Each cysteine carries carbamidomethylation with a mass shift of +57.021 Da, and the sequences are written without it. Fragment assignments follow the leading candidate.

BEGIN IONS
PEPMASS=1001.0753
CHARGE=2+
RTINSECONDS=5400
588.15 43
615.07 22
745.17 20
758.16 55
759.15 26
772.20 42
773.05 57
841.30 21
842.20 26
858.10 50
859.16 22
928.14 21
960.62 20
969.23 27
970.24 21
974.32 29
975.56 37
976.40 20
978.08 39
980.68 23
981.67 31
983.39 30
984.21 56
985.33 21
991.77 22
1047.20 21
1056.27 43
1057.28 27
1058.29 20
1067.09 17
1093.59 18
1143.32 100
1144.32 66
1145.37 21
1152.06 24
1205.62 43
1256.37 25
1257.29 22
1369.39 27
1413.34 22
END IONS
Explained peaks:
mz,ion
588.15,y6
758.16,y8 +GL
1056.27,y11 +GLQ
1143.32,y12 +S
858.10,b8
1413.34,b14
841.30,b8-17
928.14,b9-17
984.21,b10-18
974.32,a10
991.77,precursor-18^2+
859.16,b8 M+1
1057.28,y11 M+1
1144.32,y12 M+1
Likeliest peptide: LFASNILVSGLQGLGAEIAK
Confidence in the match: 90%
PTMs: none; Monoisotopic mass: 2000.1306 Da; Error: +2.7 ppm; Cleavages seen: 4 of 19; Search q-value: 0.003; Neutral mass: 2000.136 Da

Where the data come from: Untargeted LC-MS runs of samples labelled Opuntia (prickly pear cactus), in two groups coded E and EndoR that were acquired on different occasions. Protease used: trypsin. Frag. method: CID. Fragment tolerance: 0.5 m/z.